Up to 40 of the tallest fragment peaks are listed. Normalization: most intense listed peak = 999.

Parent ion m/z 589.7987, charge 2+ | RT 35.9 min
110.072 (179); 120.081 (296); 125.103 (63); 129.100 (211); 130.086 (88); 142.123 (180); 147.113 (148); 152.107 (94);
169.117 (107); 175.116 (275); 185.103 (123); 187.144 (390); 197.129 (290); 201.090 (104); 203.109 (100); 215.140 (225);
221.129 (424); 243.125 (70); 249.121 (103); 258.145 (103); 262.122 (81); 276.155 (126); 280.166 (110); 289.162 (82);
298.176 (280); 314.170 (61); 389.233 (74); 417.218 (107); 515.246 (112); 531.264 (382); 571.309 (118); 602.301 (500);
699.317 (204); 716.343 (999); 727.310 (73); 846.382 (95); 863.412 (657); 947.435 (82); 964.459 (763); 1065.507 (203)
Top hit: LTTFNANQNR
How sure: very high, 99%
Not ruled out: -
Modified residues: none
Molecular formula: C49H79N17O17
Theoretical neutral mass: 1177.5840 Da
Cleavages seen: 8 of 9
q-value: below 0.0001
Taxon: Gallus gallus
Measured neutral mass: 1177.583 Da
Residues the ladder does not order: N9-R10
Marked peaks: 289.162 -> y2, 417.218 -> y3, 531.264 -> y4, 602.301 -> y5, 716.343 -> y6, 863.412 -> y7, 964.459 -> y8, 1065.507 -> y9, 215.140 -> b2, 699.317 -> y6-NH3, 846.382 -> y7-NH3, 947.435 -> y8-NH3, 197.129 -> b2-H2O, 298.176 -> b3-H2O, 187.144 -> a2, 120.081 -> immonium F

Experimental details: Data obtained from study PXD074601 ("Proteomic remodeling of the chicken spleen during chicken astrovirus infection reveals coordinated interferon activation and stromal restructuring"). Origin (species): Gallus gallus. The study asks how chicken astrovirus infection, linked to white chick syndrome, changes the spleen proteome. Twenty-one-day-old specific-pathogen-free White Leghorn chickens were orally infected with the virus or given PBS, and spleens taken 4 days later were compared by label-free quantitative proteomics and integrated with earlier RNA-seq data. Sample details: strain: specific-pathogen-free White Leghorn; material: spleen; time: 4 days post-infection. The proteins had been digested by trypsin. MS/MS acquired on Q Exactive.